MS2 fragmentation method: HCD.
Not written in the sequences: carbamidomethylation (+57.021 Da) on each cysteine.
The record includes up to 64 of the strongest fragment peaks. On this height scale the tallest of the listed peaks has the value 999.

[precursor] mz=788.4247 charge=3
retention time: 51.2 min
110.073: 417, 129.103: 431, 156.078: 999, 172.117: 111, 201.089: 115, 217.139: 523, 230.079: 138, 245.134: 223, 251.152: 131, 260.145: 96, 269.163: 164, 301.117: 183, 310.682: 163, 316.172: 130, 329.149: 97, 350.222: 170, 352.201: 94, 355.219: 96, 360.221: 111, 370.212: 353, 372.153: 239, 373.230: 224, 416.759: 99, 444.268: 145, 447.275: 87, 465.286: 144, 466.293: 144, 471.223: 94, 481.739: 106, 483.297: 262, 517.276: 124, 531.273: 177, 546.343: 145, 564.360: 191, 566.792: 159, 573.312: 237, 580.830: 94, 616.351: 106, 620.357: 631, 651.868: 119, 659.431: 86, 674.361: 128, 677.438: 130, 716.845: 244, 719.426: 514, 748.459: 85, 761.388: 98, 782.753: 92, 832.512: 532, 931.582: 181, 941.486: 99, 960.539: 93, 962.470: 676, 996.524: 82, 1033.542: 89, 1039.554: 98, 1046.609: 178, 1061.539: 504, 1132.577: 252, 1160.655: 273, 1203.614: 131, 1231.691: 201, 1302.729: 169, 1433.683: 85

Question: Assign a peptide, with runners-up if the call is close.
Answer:
  KMIAETSSGGVAANDVIVHITLH 99%

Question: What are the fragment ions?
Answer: y1 at 156.078 | y2 at 269.163 | y3 at 370.212 | y4 at 483.297 | y5 at 620.357 | y5^2 at 310.682 | y6 at 719.426 | y6^2 at 360.221 | y7 at 832.512 | y7^2 at 416.759 | y8 at 931.582 | y8^2 at 466.293 | y9 at 1046.609 | y10 at 1160.655 | y10^2 at 580.830 | y11 at 1231.691 | y11^2 at 616.351 | y12 at 1302.729 | y12^2 at 651.868 | b2 at 260.145 | b3 at 373.230 | b4 at 444.268 | b5 at 573.312 | b6 at 674.361 | b7 at 761.388 | b10 at 962.470 | b10^2 at 481.739 | b11 at 1061.539 | b11^2 at 531.273 | b12 at 1132.577 | b12^2 at 566.792 | b13 at 1203.614 | b15^2 at 716.845 | y2-H2O at 251.152 | y3-H2O at 352.201 | y4-H2O at 465.286 | b3-H2O at 355.219 | a11 at 1033.542 | parent-NH3^3 at 782.753 | int AE at 201.089 | int MI-CO at 217.139 | int ND at 230.079 | int MI at 245.134 | int AND at 301.117 | int MIA at 316.172 | int NDV at 329.149 | int IVH at 350.222 | int AAND at 372.153 | imm. H at 110.073